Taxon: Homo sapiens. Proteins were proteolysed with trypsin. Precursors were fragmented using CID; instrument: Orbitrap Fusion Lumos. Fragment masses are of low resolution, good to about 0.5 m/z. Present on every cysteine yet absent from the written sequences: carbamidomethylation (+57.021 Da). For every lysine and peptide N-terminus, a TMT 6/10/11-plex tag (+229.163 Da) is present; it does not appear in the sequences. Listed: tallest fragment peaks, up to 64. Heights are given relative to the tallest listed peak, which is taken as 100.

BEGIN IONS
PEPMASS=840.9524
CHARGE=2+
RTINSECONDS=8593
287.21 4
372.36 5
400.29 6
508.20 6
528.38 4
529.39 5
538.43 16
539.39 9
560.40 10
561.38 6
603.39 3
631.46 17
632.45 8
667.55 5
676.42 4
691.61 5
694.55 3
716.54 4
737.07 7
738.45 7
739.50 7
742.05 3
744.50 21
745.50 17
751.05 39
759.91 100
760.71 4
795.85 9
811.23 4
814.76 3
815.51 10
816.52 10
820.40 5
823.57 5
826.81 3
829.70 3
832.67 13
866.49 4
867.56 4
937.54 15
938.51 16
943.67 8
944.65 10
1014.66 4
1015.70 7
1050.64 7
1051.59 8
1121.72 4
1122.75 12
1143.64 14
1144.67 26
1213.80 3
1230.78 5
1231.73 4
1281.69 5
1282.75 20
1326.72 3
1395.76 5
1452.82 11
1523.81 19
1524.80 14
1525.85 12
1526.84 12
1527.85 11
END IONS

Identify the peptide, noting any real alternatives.
GLCAIAQAESLRY (confident)

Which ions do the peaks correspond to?
y4 = 538.43; y5 = 667.55; y6 = 738.45; y7 = 866.49; y8 = 937.54; y9 = 1050.64; y10 = 1121.72; y11 = 1281.69; b1 = 287.21; b2 = 400.29; b3 = 560.40; b4 = 631.46; b5 = 744.50; b6 = 815.51; b7 = 943.67; b8 = 1014.66; b9 = 1143.64; b10 = 1230.78; b10-NH3 = 1213.80; b11-NH3 = 1326.72; a2 = 372.36; a4 = 603.39; a5 = 716.54; b4 iso1 = 632.45; b10 iso1 = 1231.73